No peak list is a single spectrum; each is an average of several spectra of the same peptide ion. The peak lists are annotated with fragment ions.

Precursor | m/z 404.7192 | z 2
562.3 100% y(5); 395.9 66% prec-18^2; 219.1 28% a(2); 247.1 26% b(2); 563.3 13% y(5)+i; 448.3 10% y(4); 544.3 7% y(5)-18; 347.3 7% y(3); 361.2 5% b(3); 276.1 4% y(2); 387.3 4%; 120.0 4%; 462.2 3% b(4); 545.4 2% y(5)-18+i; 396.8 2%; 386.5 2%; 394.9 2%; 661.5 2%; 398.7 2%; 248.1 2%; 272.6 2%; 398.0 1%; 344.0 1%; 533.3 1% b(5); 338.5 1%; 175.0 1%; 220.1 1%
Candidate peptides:
* FVNTATR - secure, 99%
Calculated monoisotopic mass: 807.4239 Da
Share of listed intensity explained: 91%
Cleavages seen: 4 of 6
Stretches of unproven order: F1-V2, T6-R7

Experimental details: organism=Plasmodium falciparum. Ion dissociation was performed by CID. The fragment scans are low resolution (about ±0.5 m/z).